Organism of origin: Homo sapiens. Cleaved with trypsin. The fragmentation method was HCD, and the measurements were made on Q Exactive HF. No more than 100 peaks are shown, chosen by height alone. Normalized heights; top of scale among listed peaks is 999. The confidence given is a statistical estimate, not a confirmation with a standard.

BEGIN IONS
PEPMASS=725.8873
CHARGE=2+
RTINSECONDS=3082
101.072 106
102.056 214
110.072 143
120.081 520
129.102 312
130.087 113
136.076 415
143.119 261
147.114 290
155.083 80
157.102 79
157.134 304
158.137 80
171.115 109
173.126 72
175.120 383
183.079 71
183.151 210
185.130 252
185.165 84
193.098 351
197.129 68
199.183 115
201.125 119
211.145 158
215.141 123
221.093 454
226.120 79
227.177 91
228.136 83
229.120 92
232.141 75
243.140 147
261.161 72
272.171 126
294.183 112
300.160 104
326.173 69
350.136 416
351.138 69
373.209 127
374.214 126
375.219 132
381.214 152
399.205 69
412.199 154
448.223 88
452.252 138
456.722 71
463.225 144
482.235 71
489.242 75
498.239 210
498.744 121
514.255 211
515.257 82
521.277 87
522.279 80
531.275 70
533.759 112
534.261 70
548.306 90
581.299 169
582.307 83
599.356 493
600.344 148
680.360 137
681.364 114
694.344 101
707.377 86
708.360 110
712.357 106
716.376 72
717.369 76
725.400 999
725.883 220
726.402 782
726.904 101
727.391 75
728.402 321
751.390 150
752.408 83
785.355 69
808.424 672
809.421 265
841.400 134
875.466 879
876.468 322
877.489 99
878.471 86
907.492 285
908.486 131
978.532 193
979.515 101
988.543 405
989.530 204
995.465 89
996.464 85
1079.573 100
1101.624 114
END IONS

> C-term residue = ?
Residue: arginine (R).

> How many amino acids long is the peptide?
12 residues long.

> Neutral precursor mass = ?
1449.760 Da, i.e. (m/z − 1.00728) × 2.

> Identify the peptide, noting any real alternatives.
GYELLFQ[Deamidated]PEVVR
Probability: 99%

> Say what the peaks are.
175.120 y1, 599.356 y5, 728.402 y6, 875.466 y7, 988.543 y8, 1101.624 y9, 221.093 b2, 350.136 b3, 463.225 b4, 193.098 a2, 717.369 parent-17^2, 725.883 parent^2, 326.173 int PEV, 102.056 immonium E, 120.081 immonium F, 136.076 immonium Y, 351.138 b3 13C, 876.468 y7 13C

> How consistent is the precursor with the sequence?
Referenced to the computed m/z of 725.8825, the error is +6.7 ppm.